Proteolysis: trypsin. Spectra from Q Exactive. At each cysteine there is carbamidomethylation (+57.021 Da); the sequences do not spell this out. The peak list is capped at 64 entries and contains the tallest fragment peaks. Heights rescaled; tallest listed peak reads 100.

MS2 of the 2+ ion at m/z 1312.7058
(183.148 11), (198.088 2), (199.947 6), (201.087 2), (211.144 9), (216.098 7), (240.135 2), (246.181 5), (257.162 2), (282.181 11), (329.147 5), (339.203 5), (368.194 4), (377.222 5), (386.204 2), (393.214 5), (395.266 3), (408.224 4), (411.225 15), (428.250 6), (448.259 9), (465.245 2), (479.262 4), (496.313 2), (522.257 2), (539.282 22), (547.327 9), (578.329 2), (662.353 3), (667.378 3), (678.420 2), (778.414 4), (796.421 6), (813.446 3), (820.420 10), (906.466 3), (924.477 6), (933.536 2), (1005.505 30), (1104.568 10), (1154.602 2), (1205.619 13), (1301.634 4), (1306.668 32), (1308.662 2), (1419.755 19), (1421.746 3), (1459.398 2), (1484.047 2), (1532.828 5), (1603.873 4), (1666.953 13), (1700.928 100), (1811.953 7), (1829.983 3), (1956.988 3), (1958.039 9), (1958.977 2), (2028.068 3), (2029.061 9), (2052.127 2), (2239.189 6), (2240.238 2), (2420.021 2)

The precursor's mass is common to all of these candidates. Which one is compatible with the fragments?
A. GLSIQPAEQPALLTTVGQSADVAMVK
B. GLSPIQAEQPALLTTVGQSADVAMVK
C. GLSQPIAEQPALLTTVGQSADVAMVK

Best fit: C
Totals of matched b and y ions: 19 for A, 19 for B and 21 for C.

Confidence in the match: 0.99
Peak annotations: 1700.928 (y17); 1306.668 (y13); 1005.505 (y10); 539.282 (int PIAEQ); 1419.755 (y14); 411.225 (int PIAE); 1205.619 (y12); 183.148 (int PI-CO); 282.181 (int PIA); 1104.568 (y11); 820.420 (y8); 547.327 (y5); 1958.039 (y19); 448.259 (y4); 2029.061 (y20); 211.144 (int PI); 216.098 (int SQ); 1811.953 (y18-NH3); 924.477 (b9); 796.421 (b8); 2239.189 (y22); 1532.828 (y15); 329.147 (int AEQ); 246.181 (y2); 339.203 (int QPI); 377.222 (y3); 1603.873 (y16); 778.414 (b8-H2O); 368.194 (b4-H2O); 662.353 (y6); 395.266 (int PALL); 667.378 (b7); 906.466 (b9-H2O); 240.135 (b3-H2O); 465.245 (b5-H2O); 201.087 (int AE); 198.088 (int SQ-H2O); 386.204 (b4); 496.313 (int PALLT); 578.329 (b6-H2O)